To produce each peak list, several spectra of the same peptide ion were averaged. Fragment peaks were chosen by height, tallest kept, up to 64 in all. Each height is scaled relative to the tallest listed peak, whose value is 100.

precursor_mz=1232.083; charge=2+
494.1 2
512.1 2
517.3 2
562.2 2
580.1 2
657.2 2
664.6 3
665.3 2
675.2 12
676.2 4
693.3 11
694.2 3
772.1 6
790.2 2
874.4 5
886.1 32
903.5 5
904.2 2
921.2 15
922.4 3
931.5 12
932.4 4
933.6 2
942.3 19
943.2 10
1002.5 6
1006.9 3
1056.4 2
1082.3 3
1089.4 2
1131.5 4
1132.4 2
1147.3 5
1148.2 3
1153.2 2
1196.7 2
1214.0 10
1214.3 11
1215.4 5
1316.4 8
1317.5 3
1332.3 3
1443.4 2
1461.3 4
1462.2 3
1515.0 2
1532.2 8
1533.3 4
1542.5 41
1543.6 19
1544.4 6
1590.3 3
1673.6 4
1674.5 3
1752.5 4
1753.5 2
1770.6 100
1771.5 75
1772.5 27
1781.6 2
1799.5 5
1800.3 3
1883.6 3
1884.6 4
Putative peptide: GTEYEIPMPEGQEAGPITSEISK, 99%
Mods: none | Calculated mass: 2462.1523 Da | Matched intensity: 79% | Cleavages seen: 11 of 22 | From protein: Branched-chain-amino-acid aminotransferase, mitochondrial (eca39, O14370) | Location: 384-406 | Taxon: Schizosaccharomyces pombe | Residues the ladder does not order: G1-Y4, P9-E10, G11-Q12, P16-I17, T18-K23
What each peak is: [(562.2, "b_5-H2O"), (580.1, "b_5"), (665.3, "a_6"), (675.2, "b_6-H2O"), (676.2, "b_6-H2O 13C"), (693.3, "b_6"), (694.2, "b_6 13C"), (772.1, "b_7-H2O"), (790.2, "b_7"), (874.4, "y_8"), (886.1, "y_17^2+"), (921.2, "b_8"), (931.5, "y_9"), (932.4, "y_9 13C"), (942.3, "y_18^2+"), (1002.5, "y_10"), (1006.9, "y_19^2+"), (1131.5, "y_11"), (1132.4, "y_11 13C"), (1147.3, "b_10"), (1148.2, "b_10 13C"), (1316.4, "y_13"), (1317.5, "y_13 13C"), (1332.3, "b_12"), (1443.4, "b_13-H2O"), (1461.3, "b_13"), (1462.2, "b_13 13C"), (1532.2, "b_14"), (1533.3, "b_14 13C"), (1542.5, "y_15"), (1543.6, "y_15 13C"), (1673.6, "y_16"), (1674.5, "y_16 13C"), (1770.6, "y_17"), (1771.5, "y_17 13C"), (1781.6, "b_17-H2O"), (1799.5, "b_17"), (1800.3, "b_17 13C")]

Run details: Taxonomy: Schizosaccharomyces pombe. The spectra were recorded with CID fragmentation. The fragment scans are low resolution (about ±0.5 m/z).